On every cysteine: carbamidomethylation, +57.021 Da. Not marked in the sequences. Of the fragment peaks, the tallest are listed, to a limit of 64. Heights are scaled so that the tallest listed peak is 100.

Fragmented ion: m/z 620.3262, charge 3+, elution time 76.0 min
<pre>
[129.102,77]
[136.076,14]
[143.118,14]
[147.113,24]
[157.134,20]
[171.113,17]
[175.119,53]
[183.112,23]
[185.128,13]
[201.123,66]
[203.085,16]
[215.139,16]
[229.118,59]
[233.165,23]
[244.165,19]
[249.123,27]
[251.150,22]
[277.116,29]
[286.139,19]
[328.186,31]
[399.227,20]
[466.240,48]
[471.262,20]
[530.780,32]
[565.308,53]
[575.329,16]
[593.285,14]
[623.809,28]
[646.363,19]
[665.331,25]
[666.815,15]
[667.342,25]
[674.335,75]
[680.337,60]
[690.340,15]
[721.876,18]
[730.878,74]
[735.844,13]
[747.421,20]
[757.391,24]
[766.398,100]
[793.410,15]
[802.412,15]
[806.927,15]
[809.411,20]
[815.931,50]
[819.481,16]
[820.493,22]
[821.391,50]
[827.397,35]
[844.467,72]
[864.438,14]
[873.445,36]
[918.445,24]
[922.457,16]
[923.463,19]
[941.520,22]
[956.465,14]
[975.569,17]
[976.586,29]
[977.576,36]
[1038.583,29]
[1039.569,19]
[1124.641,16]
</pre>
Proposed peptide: LDVAITGEPPPTATWLR plus a sodium ion in place of a proton (+21.982 Da), site not determined
Confidence: 0.90
Species: Mus musculus
Explained peaks:
<pre>
[129.102,77] <?>
[136.076,14] <?>
[143.118,14] <internal VA-CO>
[147.113,24] <?>
[157.134,20] <internal AI-CO>
[171.113,17] <internal VA>
[175.119,53] <y1>
[183.112,23] <?>
[185.128,13] <internal AI>
[201.123,66] <a2>
[203.085,16] <?>
[215.139,16] <internal IT>
[229.118,59] <b2>
[233.165,23] <?>
[244.165,19] <?>
[249.123,27] <?>
[251.150,22] <?>
[277.116,29] <?>
[286.139,19] <internal DVA>
[328.186,31] <b3>
[399.227,20] <b4>
[466.240,48] <?>
[471.262,20] <y8++>
[530.780,32] <?>
[565.308,53] <?>
[575.329,16] <y4>
[593.285,14] <?>
[623.809,28] <y11++>
[646.363,19] <y5>
[665.331,25] <y12-H2O++>
[666.815,15] <?>
[667.342,25] <?>
[674.335,75] <y12++>
[680.337,60] <?>
[690.340,15] <?>
[721.876,18] <y13-H2O++>
[730.878,74] <y13++>
[735.844,13] <?>
[747.421,20] <y6>
[757.391,24] <y14-H2O++>
[766.398,100] <y14++>
[793.410,15] <?>
[802.412,15] <?>
[806.927,15] <y15-H2O++>
[809.411,20] <?>
[815.931,50] <y15++>
[819.481,16] <?>
[820.493,22] <?>
[821.391,50] <?>
[827.397,35] <?>
[844.467,72] <y7>
[864.438,14] <y16-H2O++>
[873.445,36] <y16++>
[918.445,24] <?>
[922.457,16] <?>
[923.463,19] <?>
[941.520,22] <y8>
[956.465,14] <?>
[975.569,17] <?>
[976.586,29] <?>
[977.576,36] <?>
[1038.583,29] <?>
[1039.569,19] <?>
[1124.641,16] <?>
</pre>

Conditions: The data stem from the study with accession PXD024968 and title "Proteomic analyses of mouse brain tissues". Material from Mus musculus was analysed. Tissue proteins run briefly into an SDS-PAGE gel, single band excised, trypsin digested; label-free shotgun LC-MS/MS on a Q Exactive HF; Mascot search against mouse SwissProt. The proteins had been digested by trypsin. MS instrument: Q Exactive HF | fragmentation: HCD.